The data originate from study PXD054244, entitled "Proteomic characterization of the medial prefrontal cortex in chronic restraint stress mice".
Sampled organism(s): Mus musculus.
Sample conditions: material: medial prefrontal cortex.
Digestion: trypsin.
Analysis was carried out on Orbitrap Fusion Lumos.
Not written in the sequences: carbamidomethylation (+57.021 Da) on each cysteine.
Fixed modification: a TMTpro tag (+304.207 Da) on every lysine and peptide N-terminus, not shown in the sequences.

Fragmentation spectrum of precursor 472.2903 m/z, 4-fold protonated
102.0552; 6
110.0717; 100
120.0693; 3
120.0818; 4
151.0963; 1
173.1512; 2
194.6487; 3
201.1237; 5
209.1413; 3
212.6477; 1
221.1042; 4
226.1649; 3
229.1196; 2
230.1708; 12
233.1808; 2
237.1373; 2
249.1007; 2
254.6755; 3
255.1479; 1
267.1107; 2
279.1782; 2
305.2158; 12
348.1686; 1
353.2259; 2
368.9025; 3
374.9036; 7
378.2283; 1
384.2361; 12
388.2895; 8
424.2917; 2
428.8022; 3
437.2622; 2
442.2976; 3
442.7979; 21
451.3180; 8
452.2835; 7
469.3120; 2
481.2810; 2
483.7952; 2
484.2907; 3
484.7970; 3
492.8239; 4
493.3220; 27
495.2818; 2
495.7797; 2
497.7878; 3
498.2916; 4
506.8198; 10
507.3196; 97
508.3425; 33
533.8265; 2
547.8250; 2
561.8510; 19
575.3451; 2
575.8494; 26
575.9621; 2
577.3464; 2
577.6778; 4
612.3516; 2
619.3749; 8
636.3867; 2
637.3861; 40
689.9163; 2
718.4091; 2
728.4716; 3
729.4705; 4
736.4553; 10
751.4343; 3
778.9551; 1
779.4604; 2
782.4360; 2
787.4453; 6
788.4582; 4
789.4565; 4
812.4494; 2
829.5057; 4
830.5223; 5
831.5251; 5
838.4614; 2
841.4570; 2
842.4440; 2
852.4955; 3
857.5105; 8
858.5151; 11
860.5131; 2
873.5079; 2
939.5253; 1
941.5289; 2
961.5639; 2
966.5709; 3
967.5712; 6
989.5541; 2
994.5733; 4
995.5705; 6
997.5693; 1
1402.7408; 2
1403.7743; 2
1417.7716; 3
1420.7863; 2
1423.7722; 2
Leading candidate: FKEHVEGK
Posterior probability: 0.99
Formula: C68[13C]21H143N15[15N]6O22
Monoisotopic mass: 1885.1243 Da
Intensity explained: 61%
Bond coverage: 7 of 7
Observed mass: 1885.132 Da
Ion assignments:
110.0717 → immonium H
507.3196 → b3++
637.3861 → y3+
508.3425 → y2+
575.8494 → b4++
442.7979 → b2++
305.2158 → intact tag
384.2361 → b4+++
736.4553 → y4+
619.3749 → y3-H2O+
451.3180 → y1+
452.2835 → b1+
102.0552 → immonium E
201.1237 → VE-CO internal
120.0818 → immonium F
209.1413 → HV-CO internal
254.6755 → y2++
226.1649 → y1++
267.1107 → EH internal
424.2917 → a1+
249.1007 → EH-H2O internal
718.4091 → b7++
237.1373 → HV internal
229.1196 → VE internal
437.2622 → y5++
873.5079 → y5+